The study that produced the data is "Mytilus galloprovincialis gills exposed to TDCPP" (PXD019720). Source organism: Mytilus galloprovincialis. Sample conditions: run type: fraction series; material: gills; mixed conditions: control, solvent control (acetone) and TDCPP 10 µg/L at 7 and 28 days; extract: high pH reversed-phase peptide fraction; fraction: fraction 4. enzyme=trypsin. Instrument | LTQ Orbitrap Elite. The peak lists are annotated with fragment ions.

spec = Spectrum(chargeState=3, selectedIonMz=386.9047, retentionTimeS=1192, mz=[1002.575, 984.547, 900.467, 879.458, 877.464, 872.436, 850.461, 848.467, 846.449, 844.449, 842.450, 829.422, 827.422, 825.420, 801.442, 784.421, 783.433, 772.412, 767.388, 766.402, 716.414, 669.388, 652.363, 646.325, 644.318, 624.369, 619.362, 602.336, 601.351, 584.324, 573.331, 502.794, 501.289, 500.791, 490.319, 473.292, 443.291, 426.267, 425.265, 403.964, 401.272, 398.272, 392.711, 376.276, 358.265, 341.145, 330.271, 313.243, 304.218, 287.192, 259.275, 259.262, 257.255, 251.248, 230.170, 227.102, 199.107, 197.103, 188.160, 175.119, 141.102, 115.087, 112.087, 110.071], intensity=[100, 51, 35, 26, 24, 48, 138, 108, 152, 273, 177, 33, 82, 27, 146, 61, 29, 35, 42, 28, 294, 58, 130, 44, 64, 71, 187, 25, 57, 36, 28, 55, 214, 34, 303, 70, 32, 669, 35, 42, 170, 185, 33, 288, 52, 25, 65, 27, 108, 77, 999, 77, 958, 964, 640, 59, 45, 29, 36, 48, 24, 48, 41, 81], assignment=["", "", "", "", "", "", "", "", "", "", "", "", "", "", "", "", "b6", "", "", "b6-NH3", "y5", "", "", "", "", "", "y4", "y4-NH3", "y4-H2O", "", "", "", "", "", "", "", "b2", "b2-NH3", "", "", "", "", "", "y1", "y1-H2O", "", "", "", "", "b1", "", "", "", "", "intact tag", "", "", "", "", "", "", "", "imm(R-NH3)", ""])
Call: (tmt)-GRPGDAK(tmt)
ID confidence: 90%
Error: +0.0 ppm
Share of listed intensity explained: 26%
Protein's organism: Mytilus galloprovincialis
Observed mass: 1157.692 Da
Residues whose order the peaks leave open: G4-A6